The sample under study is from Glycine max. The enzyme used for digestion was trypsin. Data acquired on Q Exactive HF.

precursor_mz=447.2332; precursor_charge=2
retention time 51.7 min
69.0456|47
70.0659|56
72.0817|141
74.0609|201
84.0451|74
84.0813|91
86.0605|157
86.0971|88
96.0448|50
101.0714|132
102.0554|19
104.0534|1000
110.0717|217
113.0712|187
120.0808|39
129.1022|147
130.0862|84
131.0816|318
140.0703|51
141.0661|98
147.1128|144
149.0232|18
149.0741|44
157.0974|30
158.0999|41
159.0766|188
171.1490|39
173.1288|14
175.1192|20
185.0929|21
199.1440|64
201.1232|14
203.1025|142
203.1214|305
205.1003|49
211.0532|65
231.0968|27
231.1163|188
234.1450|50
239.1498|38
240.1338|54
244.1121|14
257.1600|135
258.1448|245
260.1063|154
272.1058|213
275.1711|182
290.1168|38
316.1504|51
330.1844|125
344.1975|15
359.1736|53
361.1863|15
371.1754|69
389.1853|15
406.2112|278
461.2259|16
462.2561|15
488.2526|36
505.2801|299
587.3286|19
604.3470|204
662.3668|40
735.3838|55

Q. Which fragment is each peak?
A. y1+ +K 147.1128, y2+ +Q 275.1711, y3+ +M 406.2112, y4+ +V 505.2801, y5+ +V 604.3470, y6+ +M 735.3838, b2+ +GT 159.0766, b3+ +M 290.1168, b4+ +V 389.1853, b5+ +V 488.2526, y1-H2O+ 129.1022, y1-NH3+ 130.0862, y2-H2O+ 257.1600, y2-NH3+ 258.1448, b2-H2O+ 141.0661, b3-H2O+ 272.1058, b4-H2O+ 371.1754, a2+ 131.0816, int(VV-CO) 171.1490, int(VV) 199.1440, int(MV-CO) 203.1214, int(MV) 231.1163, int(MQ) 260.1063, int(MVV) 330.1844, int(VMQ) 359.1736, int(MVVM) 461.2259, immonium V 72.0817, immonium T 74.0609, immonium Q-NH3 84.0451, immonium K-NH3 84.0813, immonium Q 101.0714, immonium M 104.0534

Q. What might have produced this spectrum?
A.
1. GTMVVMQK, 99%

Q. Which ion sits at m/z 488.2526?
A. Ion b5+ is the peak at m/z 488.2526: the first 5 residues (GTMVV), charge 1+.